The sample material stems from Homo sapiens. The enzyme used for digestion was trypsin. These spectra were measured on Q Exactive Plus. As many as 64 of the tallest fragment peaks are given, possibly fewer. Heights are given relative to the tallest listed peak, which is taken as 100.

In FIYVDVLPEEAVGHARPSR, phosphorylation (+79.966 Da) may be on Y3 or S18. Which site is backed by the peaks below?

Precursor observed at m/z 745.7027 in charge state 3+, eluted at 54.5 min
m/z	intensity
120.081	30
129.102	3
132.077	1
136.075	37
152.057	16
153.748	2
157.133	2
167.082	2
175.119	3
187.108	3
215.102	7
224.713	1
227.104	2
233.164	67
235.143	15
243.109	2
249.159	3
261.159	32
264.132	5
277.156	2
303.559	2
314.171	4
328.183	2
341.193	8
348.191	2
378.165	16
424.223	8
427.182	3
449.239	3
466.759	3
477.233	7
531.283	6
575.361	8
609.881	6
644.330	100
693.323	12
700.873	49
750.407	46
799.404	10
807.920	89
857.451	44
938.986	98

The modification lies on S18, hence FIYVDVLPEEAVGHARPS(ph)R. Ion evidence (b3 at 424.223, y12++ at 693.323 and y14++ at 799.404) fits S18, not Y3.

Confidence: almost certain, 99%
Assigned peaks: [(175.119, "y1"), (693.323, "y12++"), (799.404, "y14++"), (261.159, "b2"), (424.223, "b3"), (341.193, "y3-H3PO4"), (466.759, "y9-H3PO4++"), (531.283, "y10-H3PO4++"), (644.330, "y12-H3PO4++"), (700.873, "y13-H3PO4++"), (750.407, "y14-H3PO4++"), (807.920, "y15-H3PO4++"), (857.451, "y16-H3PO4++"), (938.986, "b17-NH3++"), (233.164, "a2"), (187.108, "int(VD-CO)"), (215.102, "int(VD)"), (227.104, "int(PE)"), (249.159, "int(IY-CO)"), (277.156, "int(IY)"), (314.171, "int(VDV)"), (378.165, "int(YVD)"), (427.182, "int(PEEA)"), (477.233, "int(YVDV)"), (120.081, "F immonium"), (136.075, "Y immonium")]